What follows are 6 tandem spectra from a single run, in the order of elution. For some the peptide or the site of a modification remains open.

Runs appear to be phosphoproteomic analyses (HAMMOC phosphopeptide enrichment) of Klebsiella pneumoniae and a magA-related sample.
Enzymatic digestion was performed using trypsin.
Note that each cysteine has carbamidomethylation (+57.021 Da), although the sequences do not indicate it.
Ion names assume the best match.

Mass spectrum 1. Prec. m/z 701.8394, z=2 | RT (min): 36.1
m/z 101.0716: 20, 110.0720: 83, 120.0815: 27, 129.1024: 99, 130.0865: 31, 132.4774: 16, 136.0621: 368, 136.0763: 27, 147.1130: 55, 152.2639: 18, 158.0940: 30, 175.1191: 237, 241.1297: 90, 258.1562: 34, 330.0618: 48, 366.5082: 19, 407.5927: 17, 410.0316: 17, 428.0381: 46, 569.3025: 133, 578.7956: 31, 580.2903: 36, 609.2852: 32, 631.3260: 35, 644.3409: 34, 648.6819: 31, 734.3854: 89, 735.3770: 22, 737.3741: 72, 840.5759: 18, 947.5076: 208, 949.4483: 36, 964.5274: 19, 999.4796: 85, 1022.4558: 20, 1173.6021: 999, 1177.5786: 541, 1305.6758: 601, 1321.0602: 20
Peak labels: y10 = 1173.6021, y1 = 175.1191, y8 = 947.5076, y6 = 734.3854, b9-NH3 = 949.4483, y10-NH3²⁺ = 578.7956, y1-NH3 = 158.0940, imm(F) = 120.0815
Peptide: NDPEGRPTVFDR (uncertain, 50%)
Neutral mass: 1401.664 Da

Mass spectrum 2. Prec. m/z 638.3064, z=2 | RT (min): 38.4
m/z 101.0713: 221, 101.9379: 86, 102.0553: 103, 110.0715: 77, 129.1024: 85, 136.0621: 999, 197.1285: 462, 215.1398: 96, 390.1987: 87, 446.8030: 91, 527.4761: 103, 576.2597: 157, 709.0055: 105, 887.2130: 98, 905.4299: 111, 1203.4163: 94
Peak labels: imm(Q) = 101.0713, y6 = 576.2597, y9 = 905.4299, a1 = 102.0553, a2 = 215.1398, y4 = 390.1987, y1-H2O = 129.1024
Peptide: ELQDTLDAAGDK (probable, 90%)
Backbone bonds with an ion: 3 of 11
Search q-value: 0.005
Neutral mass: 1274.598 Da

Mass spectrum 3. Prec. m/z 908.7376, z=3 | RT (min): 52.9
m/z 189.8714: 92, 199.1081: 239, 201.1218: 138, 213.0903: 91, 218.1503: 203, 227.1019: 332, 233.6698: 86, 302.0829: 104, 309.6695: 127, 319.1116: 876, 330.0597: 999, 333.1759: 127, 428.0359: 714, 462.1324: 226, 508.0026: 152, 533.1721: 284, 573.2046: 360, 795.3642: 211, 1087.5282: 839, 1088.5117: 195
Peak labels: none made
Peptide: no reliable match
Neutral mass: 2723.191 Da

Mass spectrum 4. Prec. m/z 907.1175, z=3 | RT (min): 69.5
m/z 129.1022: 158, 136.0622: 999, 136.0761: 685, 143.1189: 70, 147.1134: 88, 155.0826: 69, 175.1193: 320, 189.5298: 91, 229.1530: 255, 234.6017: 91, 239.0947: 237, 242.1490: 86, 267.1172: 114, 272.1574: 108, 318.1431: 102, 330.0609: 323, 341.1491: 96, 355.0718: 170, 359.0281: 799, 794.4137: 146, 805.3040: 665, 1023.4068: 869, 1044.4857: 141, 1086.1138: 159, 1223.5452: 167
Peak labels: none made
Peptide: no peptide assigned
Neutral mass: 2718.331 Da

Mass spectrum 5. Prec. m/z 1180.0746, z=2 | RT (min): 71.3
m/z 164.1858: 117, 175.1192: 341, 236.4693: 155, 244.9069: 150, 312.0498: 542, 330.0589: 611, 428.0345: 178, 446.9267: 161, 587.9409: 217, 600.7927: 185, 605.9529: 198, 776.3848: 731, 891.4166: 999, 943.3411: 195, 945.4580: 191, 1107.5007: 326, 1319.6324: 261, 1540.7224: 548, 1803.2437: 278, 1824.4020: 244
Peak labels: y7 = 891.4166, y6 = 776.3848, y1 = 175.1192, y9 = 1107.5007, y11 = 1319.6324
Peptide: YGLATNSIGYLVTDDNAMVWR (probable, 90%)
Backbone bonds with an ion: 5 of 20
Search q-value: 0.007
Neutral mass: 2358.135 Da

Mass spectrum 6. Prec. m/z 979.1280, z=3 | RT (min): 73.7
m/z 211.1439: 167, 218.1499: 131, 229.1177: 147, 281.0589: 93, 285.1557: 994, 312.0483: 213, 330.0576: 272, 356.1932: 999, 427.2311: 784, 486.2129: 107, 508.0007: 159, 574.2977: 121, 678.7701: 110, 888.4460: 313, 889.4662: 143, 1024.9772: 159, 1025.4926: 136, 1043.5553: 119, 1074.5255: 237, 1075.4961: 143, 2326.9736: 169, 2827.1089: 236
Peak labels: y18²⁺ = 1074.5255, b16²⁺ = 1024.9772, y2 = 218.1499, y5-H2O = 574.2977, y9 = 1043.5553
Peptide: FTTCDYDIKETQNIYRSAHWSTAK (uncertain, 60%)
Neutral mass: 2934.362 Da